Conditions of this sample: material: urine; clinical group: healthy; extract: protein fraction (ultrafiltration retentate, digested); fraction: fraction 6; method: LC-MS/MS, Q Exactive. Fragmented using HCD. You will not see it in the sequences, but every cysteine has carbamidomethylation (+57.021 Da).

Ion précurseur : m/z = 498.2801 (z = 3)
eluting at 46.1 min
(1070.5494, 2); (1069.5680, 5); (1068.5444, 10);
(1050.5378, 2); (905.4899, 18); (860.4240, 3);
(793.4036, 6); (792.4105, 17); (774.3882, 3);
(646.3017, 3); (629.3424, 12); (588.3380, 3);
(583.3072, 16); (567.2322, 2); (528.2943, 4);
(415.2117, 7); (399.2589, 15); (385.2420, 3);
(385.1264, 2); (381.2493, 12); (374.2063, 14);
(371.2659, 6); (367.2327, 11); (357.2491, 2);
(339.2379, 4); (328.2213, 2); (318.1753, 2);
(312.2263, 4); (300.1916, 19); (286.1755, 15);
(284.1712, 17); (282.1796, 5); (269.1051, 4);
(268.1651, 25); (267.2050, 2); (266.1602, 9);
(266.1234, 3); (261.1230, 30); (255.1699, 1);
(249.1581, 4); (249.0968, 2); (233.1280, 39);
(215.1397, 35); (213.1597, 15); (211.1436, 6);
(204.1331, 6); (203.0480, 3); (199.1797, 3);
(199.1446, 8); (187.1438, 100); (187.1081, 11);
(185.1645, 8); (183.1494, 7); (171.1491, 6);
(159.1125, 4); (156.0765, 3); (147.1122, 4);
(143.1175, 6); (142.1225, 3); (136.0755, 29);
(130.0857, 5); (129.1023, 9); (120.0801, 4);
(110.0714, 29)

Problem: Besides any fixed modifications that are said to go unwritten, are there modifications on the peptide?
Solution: No reportable modification.

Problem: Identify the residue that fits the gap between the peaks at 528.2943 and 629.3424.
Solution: The gap is 101.0481, which matches threonine (T), residue mass 101.0477.

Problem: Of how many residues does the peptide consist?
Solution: It contains 12 residues.

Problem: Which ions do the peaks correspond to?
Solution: 147.1122 (y1) | 284.1712 (y2) | 415.2117 (y3) | 528.2943 (y4) | 629.3424 (y5) | 792.4105 (y6) | 905.4899 (y7) | 1068.5444 (y8) | 583.3072 (y9^2+) | 215.1397 (b2) | 328.2213 (b3) | 588.3380 (b5) | 129.1023 (y1-H2O) | 130.0857 (y1-NH3) | 266.1602 (y2-H2O) | 774.3882 (y6-H2O) | 1050.5378 (y8-H2O) | 187.1438 (a2) | 183.1494 (internal-LP-CO) | 211.1436 (internal-LP) | 233.1280 (internal-PY-CO) | 261.1230 (internal-PY) | 269.1051 (internal-MH) | 374.2063 (internal-LPY) | 110.0714 (immonium H) | 136.0755 (immonium Y)

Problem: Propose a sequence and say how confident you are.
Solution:
* TLLPYLYTLMHK	0.99

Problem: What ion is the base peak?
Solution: m/z 187.1438 corresponds to a2, i.e. the first 2 residues (TL), charge 1+, minus CO.

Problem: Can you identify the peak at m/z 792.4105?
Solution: m/z 792.4105 is identified as y6, representing the last 6 residues (YTLMHK), charge 1+.

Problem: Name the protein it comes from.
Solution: Probable maltase-glucoamylase 2 (MGAM2, Q2M2H8), residues 1568 to 1579; number of other genes with the same peptide: 1.